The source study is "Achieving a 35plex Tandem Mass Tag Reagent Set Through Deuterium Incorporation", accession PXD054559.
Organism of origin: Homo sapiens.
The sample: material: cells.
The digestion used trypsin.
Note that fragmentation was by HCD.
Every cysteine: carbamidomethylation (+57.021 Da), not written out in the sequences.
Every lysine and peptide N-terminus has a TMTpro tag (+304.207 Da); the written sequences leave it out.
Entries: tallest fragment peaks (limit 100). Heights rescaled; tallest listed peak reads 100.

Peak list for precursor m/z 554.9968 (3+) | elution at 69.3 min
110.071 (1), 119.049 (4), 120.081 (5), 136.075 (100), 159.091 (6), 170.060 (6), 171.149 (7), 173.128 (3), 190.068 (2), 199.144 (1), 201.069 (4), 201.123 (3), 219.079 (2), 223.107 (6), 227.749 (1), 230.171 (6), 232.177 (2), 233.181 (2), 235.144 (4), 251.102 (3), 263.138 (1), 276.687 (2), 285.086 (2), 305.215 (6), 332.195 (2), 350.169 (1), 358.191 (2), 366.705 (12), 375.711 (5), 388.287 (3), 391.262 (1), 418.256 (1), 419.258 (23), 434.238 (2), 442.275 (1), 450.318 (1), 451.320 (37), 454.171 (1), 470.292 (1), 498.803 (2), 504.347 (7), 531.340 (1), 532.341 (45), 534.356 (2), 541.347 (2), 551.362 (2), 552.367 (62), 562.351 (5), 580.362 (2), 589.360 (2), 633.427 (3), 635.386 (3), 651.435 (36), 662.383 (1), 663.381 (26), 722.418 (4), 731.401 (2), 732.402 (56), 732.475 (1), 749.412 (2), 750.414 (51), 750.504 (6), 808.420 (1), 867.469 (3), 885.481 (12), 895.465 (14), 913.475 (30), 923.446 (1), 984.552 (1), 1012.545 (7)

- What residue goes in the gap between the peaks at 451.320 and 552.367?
  Gap 101.047: threonine (T), residue mass 101.048.

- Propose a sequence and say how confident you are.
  {"NLMSYVVTK": "99%"}

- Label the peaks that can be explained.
  136.075 imm. Y | 171.149 internal VV-CO | 173.128 internal VT-CO | 199.144 internal VV | 201.069 internal MS-H2O | 201.123 internal VT | 219.079 internal MS | 223.107 internal SY-CO | 235.144 internal YV-CO | 251.102 internal SY | 263.138 internal YV | 276.687 y2++ | 305.215 cleaved tag | 350.169 internal SYV | 391.262 a1+ | 419.258 b1+ | 451.320 y1+ | 504.347 a2+ | 532.341 b2+ | 534.356 y2-H2O+ | 552.367 y2+ | 633.427 y3-H2O+ | 635.386 a3+ | 651.435 y3+ | 663.381 b3+ | 722.418 a4+ | 732.402 b4-H2O+ | 750.414 b4+ | 750.504 y4+ | 885.481 a5+ | 895.465 b5-H2O+ | 913.475 b5+ | 984.552 a6+ | 1012.545 b6+

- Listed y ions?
  y1, y2, y3 and y4.